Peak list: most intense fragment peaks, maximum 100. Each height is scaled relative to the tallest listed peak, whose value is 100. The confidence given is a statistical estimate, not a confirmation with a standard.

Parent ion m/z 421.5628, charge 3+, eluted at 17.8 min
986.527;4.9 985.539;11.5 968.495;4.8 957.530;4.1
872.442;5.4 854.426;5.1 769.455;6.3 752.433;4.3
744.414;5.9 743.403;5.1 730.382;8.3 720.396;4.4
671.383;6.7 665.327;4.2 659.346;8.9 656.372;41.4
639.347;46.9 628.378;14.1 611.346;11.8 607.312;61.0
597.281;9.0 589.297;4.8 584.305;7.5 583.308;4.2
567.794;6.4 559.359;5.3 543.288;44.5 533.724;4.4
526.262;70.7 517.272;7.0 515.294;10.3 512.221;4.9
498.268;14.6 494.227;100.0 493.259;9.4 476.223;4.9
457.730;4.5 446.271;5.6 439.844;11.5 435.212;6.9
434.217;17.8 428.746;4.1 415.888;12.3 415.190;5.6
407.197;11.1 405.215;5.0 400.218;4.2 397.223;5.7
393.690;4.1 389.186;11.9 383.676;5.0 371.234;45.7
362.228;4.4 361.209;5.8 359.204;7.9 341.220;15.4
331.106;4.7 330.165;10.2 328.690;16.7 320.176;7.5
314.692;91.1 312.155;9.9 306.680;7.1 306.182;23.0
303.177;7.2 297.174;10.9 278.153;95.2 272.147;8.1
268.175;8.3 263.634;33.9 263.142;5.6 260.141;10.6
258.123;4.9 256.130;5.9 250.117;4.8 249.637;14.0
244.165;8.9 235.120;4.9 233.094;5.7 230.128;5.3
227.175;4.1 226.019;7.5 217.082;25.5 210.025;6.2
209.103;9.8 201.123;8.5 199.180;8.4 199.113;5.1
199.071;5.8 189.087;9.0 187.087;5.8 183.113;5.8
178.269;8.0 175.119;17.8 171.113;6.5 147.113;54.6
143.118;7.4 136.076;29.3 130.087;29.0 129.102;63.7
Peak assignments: 147.113 -> y1 +K | 278.153 -> y2 +M | 407.197 -> y3 +E | 494.227 -> y4 +S | 607.312 -> y5 +L | 720.396 -> y6 +I | 567.794 -> y9++ +REE | 543.288 -> b4 | 272.147 -> b4++ | 656.372 -> b5 +I | 328.690 -> b5++ | 769.455 -> b6 +L | 428.746 -> b7++ +S | 985.539 -> b8 +E | 129.102 -> y1-H2O | 130.087 -> y1-NH3 | 260.141 -> y2-H2O | 389.186 -> y3-H2O | 589.297 -> y5-H2O | 268.175 -> b2-NH3 | 397.223 -> b3-NH3 | 199.113 -> b3-NH3++ | 526.262 -> b4-NH3 | 263.142 -> b4-H2O++ | 263.634 -> b4-NH3++ | 639.347 -> b5-NH3 | 320.176 -> b5-NH3++ | 752.433 -> b6-NH3 | 968.495 -> b8-NH3 | 515.294 -> a4 | 628.378 -> a5 | 957.530 -> a8 | 415.888 -> p-NH3+++ | 183.113 -> int(LS-H2O) | 189.087 -> int(SE-CO) | 199.071 -> int(SE-H2O) | 199.180 -> int(IL-CO) | 201.123 -> int(LS) | 217.082 -> int(SE) | 227.175 -> int(IL) | 312.155 -> int(LSE-H2O) | 330.165 -> int(LSE) | 415.190 -> int(REE)
Candidates, best first:
#1 KREEILSEMK - 99%
Molecular formula: C53H95N15O18S
Theoretical neutral mass: 1261.6700 Da
Precursor error: -2.7 ppm
Intensity explained: 61%
Neutral mass: 1261.667 Da
Order taken from the database: R2-E4

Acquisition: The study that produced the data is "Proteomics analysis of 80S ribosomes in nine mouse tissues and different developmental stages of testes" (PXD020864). Taxonomy: Mus musculus. The sample: material: liver; time: adult; extract: 80S ribosome (monosome) proteins. The enzyme used for digestion was trypsin. Instrument and fragmentation method: Orbitrap Fusion Lumos, HCD.